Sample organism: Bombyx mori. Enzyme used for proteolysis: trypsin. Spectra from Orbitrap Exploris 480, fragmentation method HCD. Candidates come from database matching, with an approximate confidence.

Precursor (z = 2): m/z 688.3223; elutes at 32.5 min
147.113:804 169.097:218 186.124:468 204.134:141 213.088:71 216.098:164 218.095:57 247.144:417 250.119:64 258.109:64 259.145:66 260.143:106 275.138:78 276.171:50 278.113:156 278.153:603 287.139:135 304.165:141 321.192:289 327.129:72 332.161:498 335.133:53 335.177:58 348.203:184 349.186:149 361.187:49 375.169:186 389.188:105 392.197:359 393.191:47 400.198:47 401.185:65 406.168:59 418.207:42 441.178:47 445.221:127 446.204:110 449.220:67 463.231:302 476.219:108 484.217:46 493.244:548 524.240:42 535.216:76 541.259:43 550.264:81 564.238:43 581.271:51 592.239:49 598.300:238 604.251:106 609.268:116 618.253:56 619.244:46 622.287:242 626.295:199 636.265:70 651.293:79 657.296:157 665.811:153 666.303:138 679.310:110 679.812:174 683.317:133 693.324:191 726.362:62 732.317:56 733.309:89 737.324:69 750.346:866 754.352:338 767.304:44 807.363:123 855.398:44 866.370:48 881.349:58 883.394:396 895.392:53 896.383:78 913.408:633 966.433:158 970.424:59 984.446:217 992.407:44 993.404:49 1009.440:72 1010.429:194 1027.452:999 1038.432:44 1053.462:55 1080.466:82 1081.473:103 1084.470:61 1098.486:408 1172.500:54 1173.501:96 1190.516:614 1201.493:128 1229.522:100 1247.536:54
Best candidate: (+57.02)-KYNYGAETNMK
Probability: 0.70
Also possible: K(+57.02)YNYGAETNMK, 0.20
Protein: Egg-specific protein (693022, Q17219) | Protein positions: 465-475 | Taxon: Bombyx mori
Peak labels, taking the likeliest candidate:
m/z 147.11: y1+
m/z 186.12: b1+
m/z 216.10: int. TN
m/z 250.12: int. YN-CO
m/z 258.11: int. GAE
m/z 260.14: y2-H2O+
m/z 278.11: int. YN
m/z 278.15: y2+
m/z 321.19: a2+
m/z 332.16: b2-NH3+
m/z 335.13: int. NYG
m/z 349.19: b2+
m/z 375.17: y3-NH3+
m/z 392.20: y3+
m/z 441.18: int. YNY
m/z 445.22: b3-H2O+
m/z 446.20: b3-NH3+
m/z 463.23: b3+
m/z 476.22: y4-NH3+
m/z 493.24: y4+
m/z 598.30: a4+
m/z 609.27: b4-NH3+
m/z 622.29: y5+
m/z 626.30: b4+
m/z 679.31: parent-H2O++
m/z 679.81: parent-NH3++
m/z 683.32: b5+
m/z 693.32: y6+
m/z 726.36: a6+
m/z 737.32: b6-NH3+
m/z 750.35: y7+
m/z 754.35: b6+
m/z 855.40: a7+
m/z 866.37: b7-NH3+
m/z 883.39: b7+
m/z 895.39: y8-H2O+
m/z 896.38: y8-NH3+
m/z 913.41: y8+
m/z 966.43: b8-H2O+
m/z 984.45: b8+
m/z 1009.44: y9-H2O+
m/z 1010.43: y9-NH3+
m/z 1027.45: y9+
m/z 1080.47: b9-H2O+
m/z 1081.47: b9-H2O+ iso1
m/z 1098.49: b9+
m/z 1172.50: y10-H2O+
m/z 1190.52: y10+
m/z 1229.52: b10+